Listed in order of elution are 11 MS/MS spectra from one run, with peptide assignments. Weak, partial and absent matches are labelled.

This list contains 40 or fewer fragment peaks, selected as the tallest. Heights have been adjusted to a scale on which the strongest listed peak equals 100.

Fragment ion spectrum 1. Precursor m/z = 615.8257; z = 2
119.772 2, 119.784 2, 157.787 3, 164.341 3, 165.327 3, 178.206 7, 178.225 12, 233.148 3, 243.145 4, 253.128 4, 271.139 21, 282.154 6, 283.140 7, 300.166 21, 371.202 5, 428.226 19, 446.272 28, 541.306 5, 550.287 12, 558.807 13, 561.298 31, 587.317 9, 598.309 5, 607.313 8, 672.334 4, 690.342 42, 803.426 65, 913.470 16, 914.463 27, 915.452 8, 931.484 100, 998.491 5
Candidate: K(gg)ANLEREEK [90%]
Molecular formula: C50H87N17O19
Calculated mass: 1229.6364 Da
Measured neutral mass: 1229.637 Da
Fragment ions: b3 (428.226), b4 (541.306), y4 (561.298), p-NH3++ (607.313), y5-H2O (672.334), y5 (690.342), y6 (803.426)

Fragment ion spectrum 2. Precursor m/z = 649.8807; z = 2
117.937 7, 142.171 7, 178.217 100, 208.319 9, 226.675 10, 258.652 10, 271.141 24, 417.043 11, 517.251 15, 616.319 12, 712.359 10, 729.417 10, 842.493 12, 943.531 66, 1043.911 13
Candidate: LK(gg)TLLVNNNR [90%]
Molecular formula: C55H99N19O17
Calculated mass: 1297.7466 Da
Measured neutral mass: 1297.747 Da
Fragment ions: y4 (517.251), y5 (616.319), y7 (842.493), y8 (943.531)

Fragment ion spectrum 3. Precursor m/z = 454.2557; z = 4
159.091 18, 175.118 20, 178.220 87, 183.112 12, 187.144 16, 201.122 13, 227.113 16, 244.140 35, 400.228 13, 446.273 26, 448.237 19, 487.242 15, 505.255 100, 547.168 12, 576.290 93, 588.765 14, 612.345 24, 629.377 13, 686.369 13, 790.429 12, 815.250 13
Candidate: SRPGTLK(gg)AVTLAGSWR [90%]
Molecular formula: C79H132N26O23
Calculated mass: 1812.9959 Da
Measured neutral mass: 1812.994 Da
Fragment ions: immonium W (159.091), y1 (175.118), VT-H2O internal (183.112), VT internal (201.122), b2-NH3 (227.113), b2 (244.140), y3 (448.237), y4-H2O (487.242), y4 (505.255), y5 (576.290), b6 (612.345), y7 (790.429)

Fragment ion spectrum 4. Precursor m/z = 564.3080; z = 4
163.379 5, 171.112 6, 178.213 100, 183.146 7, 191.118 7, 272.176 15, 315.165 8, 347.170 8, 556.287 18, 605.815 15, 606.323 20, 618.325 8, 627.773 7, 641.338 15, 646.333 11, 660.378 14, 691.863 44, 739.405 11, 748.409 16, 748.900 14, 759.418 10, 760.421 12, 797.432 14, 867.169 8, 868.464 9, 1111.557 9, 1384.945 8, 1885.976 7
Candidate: WIAFQILTAVDQAHK(gg)SGVR [99%]
Molecular formula: C102H160N30O28
Calculated mass: 2253.2018 Da
Measured neutral mass: 2253.203 Da
Fragment ions: AV internal (171.112), a2 (272.176), AFQ internal (347.170), y9++ (556.287), y10++ (605.815), y11++ (641.338), b5 (646.333), y5 (660.378), y12++ (691.863), y13-H2O++ (739.405), y13++ (748.409), b6 (759.418), y6 (797.432), y7 (868.464), y9 (1111.557)

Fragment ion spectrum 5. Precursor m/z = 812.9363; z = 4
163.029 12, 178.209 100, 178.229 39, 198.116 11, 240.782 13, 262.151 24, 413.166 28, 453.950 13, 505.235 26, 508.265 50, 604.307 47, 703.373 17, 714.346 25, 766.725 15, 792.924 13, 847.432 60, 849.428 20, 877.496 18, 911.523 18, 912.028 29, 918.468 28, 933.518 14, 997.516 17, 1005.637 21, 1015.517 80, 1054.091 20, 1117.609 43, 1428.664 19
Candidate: LKPVHGLIFLFK(gg)WQPGEEPAGSVVQDSR [80%] / LK(gg)PVHGLIFLFKWQPGEEPAGSVVQDSR [10%]
The site of the modification is ambiguous.
Measured neutral mass: 3247.716 Da
Fragment ions under the best match: y2 (262.151), PGEE internal (413.166), y4 (505.235), y10++ (508.265), y5 (604.307), y6 (703.373), y14++ (714.346), y8 (847.432), b14++ (911.523), b14++ M+1 (912.028), y9 (918.468), y10-H2O (997.516), b9 (1005.637), y10 (1015.517), b18++ (1117.609)

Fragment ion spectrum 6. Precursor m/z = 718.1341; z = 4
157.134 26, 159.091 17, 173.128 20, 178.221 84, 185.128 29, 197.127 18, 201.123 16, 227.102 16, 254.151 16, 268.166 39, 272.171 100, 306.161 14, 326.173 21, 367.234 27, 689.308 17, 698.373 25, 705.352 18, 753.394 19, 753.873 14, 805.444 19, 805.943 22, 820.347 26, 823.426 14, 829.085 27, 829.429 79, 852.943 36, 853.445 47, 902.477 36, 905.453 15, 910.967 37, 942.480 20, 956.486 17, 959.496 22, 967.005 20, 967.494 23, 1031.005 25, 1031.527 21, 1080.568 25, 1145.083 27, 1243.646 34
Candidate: IASLPVEVQEVSLLDK(gg)ITDKESGER [85%] / anything else [15%]
Molecular formula: C123H209N33O45
Calculated mass: 2868.5080 Da
Measured neutral mass: 2868.507 Da
Fragment ions: a2 (157.134), b2 (185.128), b3-H2O (254.151), PVE internal (326.173), b4-H2O (367.234), y6 (705.352), y14++ (852.943), y14++ M+1 (853.445), y15++ (902.477), y16++ (967.005), y18++ (1080.568), y19++ (1145.083)

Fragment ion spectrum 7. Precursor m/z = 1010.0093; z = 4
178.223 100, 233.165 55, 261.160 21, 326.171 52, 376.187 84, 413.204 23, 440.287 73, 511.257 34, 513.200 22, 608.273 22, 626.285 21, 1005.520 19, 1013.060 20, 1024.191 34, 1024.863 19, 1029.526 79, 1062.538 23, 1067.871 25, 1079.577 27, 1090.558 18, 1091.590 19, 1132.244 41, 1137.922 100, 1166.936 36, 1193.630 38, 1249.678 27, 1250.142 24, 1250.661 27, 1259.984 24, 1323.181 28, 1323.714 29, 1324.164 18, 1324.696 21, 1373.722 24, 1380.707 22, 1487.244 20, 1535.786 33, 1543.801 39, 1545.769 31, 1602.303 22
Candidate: IFDYSPLDPTQDFNTQMTK(gg)LGHGLLSGQYSKPPVK [60%] / IFDYSPLDPTQDFNTQMTKLGHGLLSGQYSK(gg)PPVK [30%]
The site of the modification is ambiguous.
Measured neutral mass: 4036.008 Da
Fragment ions under the best match: a2 (233.165), b2 (261.160), PLD internal (326.171), b3 (376.187), SPLD internal (413.204), y4 (440.287), FDYS internal (513.200), b5-H2O (608.273), b5 (626.285), p-H2O++++ (1005.520), y27+++ (1029.526), y28+++ (1067.871), y30+++ (1137.922), y31+++ (1166.936), y22++ (1249.678), y23++ (1323.181), y24++ (1380.707), y27++ (1543.801)

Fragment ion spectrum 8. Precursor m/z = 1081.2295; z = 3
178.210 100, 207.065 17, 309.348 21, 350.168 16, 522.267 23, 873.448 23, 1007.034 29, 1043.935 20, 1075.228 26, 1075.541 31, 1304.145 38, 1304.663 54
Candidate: EAALHIFWNFPGIFGNQQQHYLDVIKR [60%] / anything else [40%]
Measured neutral mass: 3240.667 Da
Fragment ions: b5 (522.267), y14++ (873.448), y17++ (1007.034), p-H2O+++ (1075.228), p-NH3+++ (1075.541), y21++ (1304.145)

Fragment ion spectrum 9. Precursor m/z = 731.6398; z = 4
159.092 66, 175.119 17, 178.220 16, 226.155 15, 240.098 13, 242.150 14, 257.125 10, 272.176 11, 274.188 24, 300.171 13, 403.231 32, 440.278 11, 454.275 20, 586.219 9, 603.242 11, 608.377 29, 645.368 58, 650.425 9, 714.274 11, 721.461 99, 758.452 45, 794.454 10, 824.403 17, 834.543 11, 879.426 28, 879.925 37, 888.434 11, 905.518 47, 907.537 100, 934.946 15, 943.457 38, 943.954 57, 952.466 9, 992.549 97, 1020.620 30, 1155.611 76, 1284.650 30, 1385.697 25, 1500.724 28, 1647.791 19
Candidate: APKPTLLWLQQFDTEYSFLK(gg)EVR [99%]
Molecular formula: C137H207N33O38
Calculated mass: 2922.5280 Da
Measured neutral mass: 2922.530 Da
Fragment ions: immonium W (159.092), y1 (175.119), PK internal (226.155), LQ internal (242.150), QQ internal (257.125), LW-CO internal (272.176), y2 (274.188), LW internal (300.171), y3 (403.231), b8++ (454.275), b6 (608.377), y4 (645.368), PKPTLL internal (650.425), b7 (721.461), y5 (758.452), y12++ (824.403), y13-H2O++ (879.426), y13-NH3++ (879.925), y13++ (888.434), y6 (905.518), b8 (907.537), y14-H2O++ (943.457), y14-NH3++ (943.954), y14++ (952.466), y7 (992.549), b9 (1020.620), y8 (1155.611), y9 (1284.650), y10 (1385.697), y11 (1500.724), y12 (1647.791)

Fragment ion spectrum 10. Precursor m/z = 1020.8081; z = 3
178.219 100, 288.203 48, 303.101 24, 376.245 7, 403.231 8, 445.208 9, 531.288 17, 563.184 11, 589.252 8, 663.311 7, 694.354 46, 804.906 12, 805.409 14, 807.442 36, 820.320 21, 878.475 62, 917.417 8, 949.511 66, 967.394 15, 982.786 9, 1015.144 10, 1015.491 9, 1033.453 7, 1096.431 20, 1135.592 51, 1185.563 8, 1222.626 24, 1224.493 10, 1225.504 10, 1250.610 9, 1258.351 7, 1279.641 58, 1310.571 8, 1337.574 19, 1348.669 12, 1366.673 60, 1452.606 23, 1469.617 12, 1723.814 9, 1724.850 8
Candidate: (ac)-MEMEKEFEQIDK(gg)SGSWAAIYQDIR [99%]
Molecular formula: C133H202N34O45S2
Calculated mass: 3059.4005 Da
Measured neutral mass: 3059.402 Da
Fragment ions: y2 (288.203), b2 (303.101), y3 (403.231), DK(gg)S internal (445.208), y4 (531.288), b4 (563.184), y5 (694.354), y13++ (804.906), y13++ M+1 (805.409), y6 (807.442), b6 (820.320), y7 (878.475), y8 (949.511), b7 (967.394), p-NH3+++ (1015.144), b8 (1096.431), y9 (1135.592), y19++ (1185.563), y10 (1222.626), b9 (1224.493), b9 M+1 (1225.504), y11 (1279.641), b10 (1337.574), y12-H2O (1348.669), y12 (1366.673), b11 (1452.606)

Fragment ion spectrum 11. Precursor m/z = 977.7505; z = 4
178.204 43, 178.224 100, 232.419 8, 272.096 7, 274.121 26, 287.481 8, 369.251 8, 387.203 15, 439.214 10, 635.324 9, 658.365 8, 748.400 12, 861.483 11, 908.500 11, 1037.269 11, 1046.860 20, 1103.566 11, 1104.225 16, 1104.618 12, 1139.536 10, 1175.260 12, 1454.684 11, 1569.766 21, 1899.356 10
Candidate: LC(cam)LTLGIPQATDPDKTYELTTDNMLK(gg)ILAIEM(ox)R [30%] / LC(cam)LTLGIPQATDPDK(gg)TYELTTDNMLKILAIEM(ox)R [25%] / anything else [45%]
The site of the modification is ambiguous.
Measured neutral mass: 3906.973 Da
Fragment ions under the best match: b2 (274.121), b3 (387.203), y5 (635.324), b6 (658.365), y6 (748.400), y7 (861.483)

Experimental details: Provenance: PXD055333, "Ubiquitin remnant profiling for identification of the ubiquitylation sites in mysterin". Derived from Homo sapiens. The peptides come from proteins digested with trypsin. The mass spectrometer used was Orbitrap Fusion Lumos, with HCD as the fragmentation method.